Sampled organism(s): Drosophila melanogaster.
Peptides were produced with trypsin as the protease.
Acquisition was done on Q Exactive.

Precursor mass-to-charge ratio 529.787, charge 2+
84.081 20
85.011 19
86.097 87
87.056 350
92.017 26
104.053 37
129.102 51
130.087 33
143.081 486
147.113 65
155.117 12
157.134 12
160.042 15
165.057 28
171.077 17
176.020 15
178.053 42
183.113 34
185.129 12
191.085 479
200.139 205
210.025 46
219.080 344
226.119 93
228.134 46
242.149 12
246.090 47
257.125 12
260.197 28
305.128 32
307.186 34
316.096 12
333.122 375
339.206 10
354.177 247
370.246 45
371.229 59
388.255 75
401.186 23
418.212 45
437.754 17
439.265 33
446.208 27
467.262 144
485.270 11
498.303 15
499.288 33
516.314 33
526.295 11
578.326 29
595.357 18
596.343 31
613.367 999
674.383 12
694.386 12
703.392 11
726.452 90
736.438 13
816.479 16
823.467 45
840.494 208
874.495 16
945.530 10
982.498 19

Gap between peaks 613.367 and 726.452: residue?
Subtraction gives 113.085, which matches the residue mass of leucine or isoleucine (L/I) (113.084).

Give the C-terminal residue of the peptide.
Lysine, i.e. K.

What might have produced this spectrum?
SMNIPQQIK - 99%

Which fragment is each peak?
84.081: imm(K-NH3), 86.097: imm(L/I), 87.056: imm(N), 104.053: imm(M), 129.102: y1-H2O, 130.087: y1-NH3, 147.113: y1, 191.085: a2, 200.139: int. NI-CO, 219.080: b2, 226.119: int. PQ, 228.134: int. NI, 242.149: int. QI, 246.090: int. MN, 257.125: int. QQ, 260.197: y2, 305.128: a3, 307.186: y5^2, 316.096: b3-NH3, 333.122: b3, 354.177: int. PQQ, 370.246: y3-H2O, 371.229: y3-NH3, 388.255: y3, 418.212: a4, 446.208: b4, 467.262: int. IPQQ, 498.303: y4-H2O, 499.288: y4-NH3, 516.314: y4, 596.343: y5-NH3, 613.367: y5, 726.452: y6, 823.467: y7-NH3, 840.494: y7

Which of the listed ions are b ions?
b2, b3 and b4.

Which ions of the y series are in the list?
y1, y2, y3, y4, y5, y6 and y7.